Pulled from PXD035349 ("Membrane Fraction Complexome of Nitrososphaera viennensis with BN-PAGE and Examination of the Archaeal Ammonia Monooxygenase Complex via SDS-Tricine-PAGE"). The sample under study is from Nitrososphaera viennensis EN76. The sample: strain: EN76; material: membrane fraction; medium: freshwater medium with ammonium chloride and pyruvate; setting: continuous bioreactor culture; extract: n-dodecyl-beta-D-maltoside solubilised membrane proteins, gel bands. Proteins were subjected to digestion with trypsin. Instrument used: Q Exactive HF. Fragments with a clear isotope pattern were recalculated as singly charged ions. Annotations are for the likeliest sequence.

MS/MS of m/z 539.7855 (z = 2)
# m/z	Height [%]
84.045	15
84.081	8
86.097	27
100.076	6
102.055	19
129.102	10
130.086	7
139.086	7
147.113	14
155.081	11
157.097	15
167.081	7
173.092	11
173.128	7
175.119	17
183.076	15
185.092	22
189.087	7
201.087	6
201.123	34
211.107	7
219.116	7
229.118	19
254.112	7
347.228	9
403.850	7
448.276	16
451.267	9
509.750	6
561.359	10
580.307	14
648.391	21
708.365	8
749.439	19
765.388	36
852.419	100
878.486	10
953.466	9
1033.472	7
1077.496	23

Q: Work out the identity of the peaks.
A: y1 +K at 147.113, y3 +SI at 347.228, y4 +T at 448.276, y5 +L at 561.359, y6 +S at 648.391, y7 +T at 749.439, y8 +E at 878.486, b2 +EA at 201.087, y1-H2O at 129.102, y1-NH3 at 130.086, b2-H2O at 183.076, a1 at 102.055, a2 at 173.092, imm. E-H2O at 84.045, imm. K-NH3 at 84.081, imm. L/I at 86.097

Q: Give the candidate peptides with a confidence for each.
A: {"EAETSLTSIK": "99%"}

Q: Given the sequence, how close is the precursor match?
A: Error in ppm: +1.0 (calculated m/z 539.7850).